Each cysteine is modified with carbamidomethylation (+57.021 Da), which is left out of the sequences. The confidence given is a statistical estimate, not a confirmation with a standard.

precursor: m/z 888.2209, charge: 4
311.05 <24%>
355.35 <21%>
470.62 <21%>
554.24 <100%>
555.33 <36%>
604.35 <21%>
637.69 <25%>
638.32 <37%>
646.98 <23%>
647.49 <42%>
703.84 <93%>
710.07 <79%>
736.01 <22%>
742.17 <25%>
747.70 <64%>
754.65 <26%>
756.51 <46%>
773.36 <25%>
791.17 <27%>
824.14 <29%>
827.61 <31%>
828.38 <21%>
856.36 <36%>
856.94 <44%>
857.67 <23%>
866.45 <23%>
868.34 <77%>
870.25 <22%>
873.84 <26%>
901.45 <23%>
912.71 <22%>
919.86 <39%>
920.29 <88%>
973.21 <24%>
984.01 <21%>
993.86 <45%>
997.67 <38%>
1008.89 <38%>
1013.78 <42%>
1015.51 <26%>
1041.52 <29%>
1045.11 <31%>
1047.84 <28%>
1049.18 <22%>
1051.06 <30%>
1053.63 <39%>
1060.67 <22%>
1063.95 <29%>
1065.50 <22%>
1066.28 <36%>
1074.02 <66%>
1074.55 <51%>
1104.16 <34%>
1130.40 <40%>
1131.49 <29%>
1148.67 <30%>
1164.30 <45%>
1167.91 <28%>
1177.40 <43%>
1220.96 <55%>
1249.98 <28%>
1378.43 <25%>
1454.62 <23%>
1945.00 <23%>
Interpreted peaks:
mz,ion
604.35,y11 2+
993.86,y18 2+
791.17,y22 3+
1013.78,y28 3+
866.45,b8
646.98,b12 2+
703.84,b13 2+
919.86,b17 2+
827.61,b23 3+
1063.95,y20-H2O 2+
856.36,y16 2+ or b16 2+
Proposed peptides:
1. SPLLTPEKAIELLGTM[+15.9949]QGGYNIHPLIDALDDAK - highly likely, 90%
Mods: oxidation on M16; Formula: C158H257N39O51S; Calculated monoisotopic mass: 3548.8436 Da; Explained intensity: 18%; Cleavages seen: 9 of 32; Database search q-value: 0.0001; Protein: Aconitate hydratase B (acnB, P36683); Protein's organism: Escherichia coli; Measured neutral mass: 3548.854 Da; Order taken from the database: S1-T5, P6-K8, A9-E11, G14-T15, M16-Q17, G18-I22, P24-K33

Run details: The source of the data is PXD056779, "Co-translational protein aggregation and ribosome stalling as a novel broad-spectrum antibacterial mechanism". The sample under study is from Escherichia coli. Sample details: material: cells. Digestion of the proteins employed trypsin. The mass spectrometer was LTQ Orbitrap Elite. Fragment masses are of low resolution, good to about 0.5 m/z.